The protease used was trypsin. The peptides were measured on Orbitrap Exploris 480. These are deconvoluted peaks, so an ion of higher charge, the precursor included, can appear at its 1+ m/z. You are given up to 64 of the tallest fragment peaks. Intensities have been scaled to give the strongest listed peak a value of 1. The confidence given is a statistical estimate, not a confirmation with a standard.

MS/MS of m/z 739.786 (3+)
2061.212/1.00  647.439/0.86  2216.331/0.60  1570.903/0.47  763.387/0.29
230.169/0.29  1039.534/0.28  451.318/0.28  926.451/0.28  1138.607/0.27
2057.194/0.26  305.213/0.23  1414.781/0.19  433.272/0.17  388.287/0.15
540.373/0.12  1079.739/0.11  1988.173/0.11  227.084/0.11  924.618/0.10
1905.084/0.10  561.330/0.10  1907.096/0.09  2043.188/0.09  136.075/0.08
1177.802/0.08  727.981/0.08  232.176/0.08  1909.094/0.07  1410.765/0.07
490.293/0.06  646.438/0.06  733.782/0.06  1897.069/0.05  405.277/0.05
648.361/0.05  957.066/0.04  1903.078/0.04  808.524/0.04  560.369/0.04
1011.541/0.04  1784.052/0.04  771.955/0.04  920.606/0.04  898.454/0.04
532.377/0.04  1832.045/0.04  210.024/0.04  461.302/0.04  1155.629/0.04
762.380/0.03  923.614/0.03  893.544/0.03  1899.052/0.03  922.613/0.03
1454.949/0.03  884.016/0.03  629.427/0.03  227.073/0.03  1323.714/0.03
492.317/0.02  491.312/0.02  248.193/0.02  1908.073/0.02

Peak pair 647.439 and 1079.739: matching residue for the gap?
gap=432.300; residue=lysine (K) with a TMTpro tag; residue mass=432.302

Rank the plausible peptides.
{"(+304.21)-QGASDYIVK(+304.21)PVK(+304.21)": 0.99}

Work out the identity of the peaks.
Y immonium 136.075
tag ion 305.213
a1 405.277
b1 433.272
y1 451.318
b2 490.293
y2-H2O 532.377
y4^2+ 540.373
b3 561.330
y3-H2O 629.427
y3 647.439
b4 648.361
y7^2+ 727.981
p-H2O^3+ 733.782
b5 763.387
int(YIVK(+304.21)) 808.524
b11^2+ 884.016
a6 898.454
b6 926.451
a7 1011.541
b7 1039.534
y4 1079.739
b8 1138.607
y7 1454.949
b9 1570.903

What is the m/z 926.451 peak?
m/z 926.451 corresponds to b6, i.e. the first 6 residues (QGASDY), charge 1+.

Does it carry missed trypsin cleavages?
Zero missed sites.

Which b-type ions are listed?
b1, b2, b3, b4, b5, b6, b7, b8, b9 and b11.